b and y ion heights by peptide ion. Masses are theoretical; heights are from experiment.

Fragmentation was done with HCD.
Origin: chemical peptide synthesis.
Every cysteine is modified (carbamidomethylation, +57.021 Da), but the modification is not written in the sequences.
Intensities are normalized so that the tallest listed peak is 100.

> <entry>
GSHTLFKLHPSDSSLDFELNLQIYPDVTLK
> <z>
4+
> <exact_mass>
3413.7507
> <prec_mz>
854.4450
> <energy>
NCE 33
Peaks
pk 147.113 23 y1
pk 260.197 14 y2
pk 282.120 18 b3
pk 336.700 8 y6++
pk 361.245 22 y3
pk 383.167 20 b4
pk 460.313 20 y4
pk 496.251 15 b5
pk 511.283 6 b9++
pk 574.953 12 b16+++
pk 575.340 7 y5
pk 623.976 7 b17+++
pk 643.320 21 b6
pk 666.990 15 b18+++
pk 672.393 98 y6
pk 747.870 9 b14++
pk 771.415 6 b7
pk 773.430 9 y13++
pk 780.394 20 b21+++
pk 804.412 16 b15++
pk 835.456 100 y7
pk 861.926 80 b16++
pk 935.460 41 b17++
pk 948.540 64 y8
pk 999.981 87 b18++
pk 1011.537 9 y26+++
pk 1021.558 19 b9
pk 1056.523 20 b19++
pk 1076.599 31 y9
pk 1105.565 9 y19++
pk 1113.545 30 b20++
pk 1189.683 11 y10

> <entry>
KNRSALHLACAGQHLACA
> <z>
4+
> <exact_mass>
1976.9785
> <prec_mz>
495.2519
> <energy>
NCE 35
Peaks
pk 250.086 23 y2
pk 307.519 4 b8+++
pk 321.123 1 y3
pk 331.198 6 b9+++
pk 384.542 6 b10+++
pk 404.233 76 b7++
pk 408.221 5 b11+++
pk 427.228 3 b12+++
pk 460.775 43 b8++
pk 469.914 3 b13+++
pk 496.293 41 b9++
pk 515.600 94 b14+++
pk 553.295 33 b15+++
pk 576.309 13 b10++
pk 576.974 35 b16+++
pk 611.827 9 b11++
pk 640.338 25 b12++
pk 670.399 7 b6
pk 704.367 100 b13++
pk 756.346 3 y7
pk 772.897 25 b14++
pk 827.383 2 y8

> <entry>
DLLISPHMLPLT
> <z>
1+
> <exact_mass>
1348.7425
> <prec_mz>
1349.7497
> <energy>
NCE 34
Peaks
pk 229.118 19 b2
pk 330.202 11 y3
pk 342.202 31 b3
pk 443.286 7 y4
pk 455.286 12 b4
pk 542.318 15 b5
pk 639.371 4 b6
pk 711.386 10 y6
pk 776.430 83 b7
pk 808.439 32 y7
pk 895.471 9 y8
pk 907.471 100 b8
pk 1008.555 2 y9
pk 1020.555 76 b9
pk 1117.607 3 b10
pk 1230.692 7 b11
pk 1234.723 2 y11

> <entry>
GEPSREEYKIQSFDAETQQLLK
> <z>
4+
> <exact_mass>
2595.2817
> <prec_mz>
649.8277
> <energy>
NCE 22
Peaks
pk 147.113 41 y1
pk 187.071 64 b2
pk 260.197 25 y2
pk 284.124 1 b3
pk 315.203 5 y5++
pk 365.727 29 y6++
pk 373.281 11 y3
pk 393.175 1 b7++
pk 430.248 7 y7++
pk 465.766 12 y8++
pk 468.897 2 b12+++
pk 501.340 19 y4
pk 517.919 12 b13+++
pk 523.280 4 y9++
pk 538.754 1 b9++
pk 556.262 11 b14+++
pk 579.941 11 b15+++
pk 595.296 4 b10++
pk 596.814 1 y10++
pk 622.955 8 b16+++
pk 629.398 39 y5
pk 656.638 11 b17+++
pk 659.325 9 b11++
pk 699.324 6 b18+++
pk 702.841 16 b12++
pk 730.446 80 y6
pk 742.010 16 b19+++
pk 771.729 2 y19+++
pk 776.376 32 b13++
pk 779.705 11 b20+++
pk 785.342 3 b7
pk 804.080 100 y20+++
pk 817.399 2 b21+++
pk 833.889 60 b14++
pk 859.488 30 y7
pk 869.408 38 b15++
pk 930.525 10 y8
pk 933.929 32 b16++
pk 948.406 3 b8
pk 984.453 4 b17++
pk 1045.552 10 y9
pk 1048.482 4 b18++
pk 1112.511 8 b19++
pk 1169.053 4 b20++

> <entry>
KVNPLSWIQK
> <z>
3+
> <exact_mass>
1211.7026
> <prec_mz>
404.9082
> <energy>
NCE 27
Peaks
pk 147.113 17 y1
pk 194.631 1 y3++
pk 220.137 1 b4++
pk 228.171 1 b2
pk 275.171 20 y2
pk 276.679 2 b5++
pk 287.671 2 y4++
pk 320.195 5 b6++
pk 331.187 2 y5++
pk 342.214 62 b3
pk 388.255 23 y3
pk 436.255 3 y7++
pk 439.266 74 b4
pk 552.350 7 b5
pk 574.335 16 y4
pk 639.382 6 b6
pk 661.367 100 y5
pk 774.451 2 y6
pk 825.462 2 b7

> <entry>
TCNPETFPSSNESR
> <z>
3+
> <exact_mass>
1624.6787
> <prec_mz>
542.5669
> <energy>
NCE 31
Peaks
pk 175.119 14 y1
pk 262.086 22 b2
pk 262.151 14 y2
pk 376.129 11 b3
pk 388.680 41 y7++
pk 391.194 7 y3
pk 505.237 3 y4
pk 592.269 19 y5
pk 602.224 6 b5
pk 679.301 48 y6
pk 703.272 10 b6
pk 776.353 100 y7
pk 850.340 4 b7
pk 923.422 4 y8

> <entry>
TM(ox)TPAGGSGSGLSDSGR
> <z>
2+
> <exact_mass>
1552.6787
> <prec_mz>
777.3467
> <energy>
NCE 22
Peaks
pk 175.119 1 y1
pk 232.140 3 y2
pk 249.090 44 b2
pk 319.172 9 y3
pk 350.138 61 b3
pk 434.199 3 y4
pk 518.228 9 b5
pk 521.231 10 y5
pk 575.249 3 b6
pk 602.781 59 y14++
pk 632.271 2 b7
pk 634.315 2 y6
pk 653.305 65 y15++
pk 691.337 8 y7
pk 719.303 6 b8
pk 726.823 3 y16++
pk 776.324 2 b9
pk 778.369 5 y8
pk 835.390 13 y9
pk 863.356 3 b10
pk 920.378 1 b11
pk 922.422 8 y10
pk 979.444 12 y11
pk 1033.462 4 b12
pk 1036.465 22 y12
pk 1107.503 6 y13
pk 1120.494 2 b13
pk 1204.555 100 y14
pk 1235.521 5 b14
pk 1305.603 34 y15
pk 1322.553 1 b15

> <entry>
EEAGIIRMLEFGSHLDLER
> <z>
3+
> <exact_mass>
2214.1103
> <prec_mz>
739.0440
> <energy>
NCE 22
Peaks
pk 175.119 24 y1
pk 259.092 29 b2
pk 391.711 18 y6++
pk 417.246 31 y3
pk 435.227 16 y7++
pk 463.738 22 y8++
pk 500.235 13 b5
pk 532.273 36 y4
pk 537.272 100 y9++
pk 571.797 9 b10++
pk 645.357 36 y5
pk 673.842 10 b12++
pk 717.358 20 b13++
pk 782.416 22 y6
pk 785.888 41 b14++
pk 801.906 24 y13++
pk 842.430 26 b15++
pk 869.448 18 y7
pk 899.943 41 b16++
pk 914.991 11 y15++
pk 926.469 25 y8
pk 943.501 29 y16++
pk 979.020 62 y17++
pk 1021.007 26 b18++
pk 1073.537 10 y9
pk 1142.587 46 b10
pk 1433.709 8 b13